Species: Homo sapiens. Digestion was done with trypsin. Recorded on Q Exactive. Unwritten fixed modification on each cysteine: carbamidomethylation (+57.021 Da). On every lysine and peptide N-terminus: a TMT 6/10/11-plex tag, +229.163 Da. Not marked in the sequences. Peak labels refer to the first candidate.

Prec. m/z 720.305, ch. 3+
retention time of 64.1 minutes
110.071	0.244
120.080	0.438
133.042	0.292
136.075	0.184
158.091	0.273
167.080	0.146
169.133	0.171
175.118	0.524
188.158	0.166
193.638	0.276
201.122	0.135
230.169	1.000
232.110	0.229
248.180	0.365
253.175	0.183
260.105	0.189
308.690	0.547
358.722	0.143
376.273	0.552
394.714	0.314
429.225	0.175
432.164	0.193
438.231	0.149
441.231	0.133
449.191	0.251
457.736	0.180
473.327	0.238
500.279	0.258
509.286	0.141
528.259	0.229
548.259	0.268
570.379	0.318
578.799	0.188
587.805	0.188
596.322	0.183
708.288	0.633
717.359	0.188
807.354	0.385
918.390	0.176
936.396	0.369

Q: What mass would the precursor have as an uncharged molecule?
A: Applying (m/z − 1.00728) × 3 yields 2157.893 Da.

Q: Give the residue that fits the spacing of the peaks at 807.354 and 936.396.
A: The gap amounts to 129.042; the matching residue is glutamate (E) at residue mass 129.043.

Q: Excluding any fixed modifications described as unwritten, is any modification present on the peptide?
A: The answer is yes: phosphorylation on T3 and phosphorylation on S6.

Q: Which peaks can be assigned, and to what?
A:
120.08  imm F
133.04  imm C(cam)
158.09  y1-NH3
175.12  y1
193.64  b1²⁺
230.17  tag ion
232.11  int(VC-CO)
260.11  int(VC)
308.69  b3-H3PO4²⁺
394.71  b5-H3PO4²⁺
432.16  y3-NH3
449.19  y3
548.26  y4
708.29  y5
807.35  y6
918.39  y7-H2O
936.40  y7

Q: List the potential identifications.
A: RFT(ph)GDS(ph)GIEVCVCNR
P(correct): 0.99
Also possible: nothing close

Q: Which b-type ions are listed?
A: b1.

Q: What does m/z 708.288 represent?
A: m/z: 708.288 | Ion: y5 | Description: the last 5 residues (CVCNR), charge 1+

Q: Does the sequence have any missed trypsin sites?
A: 1 missed: after R1.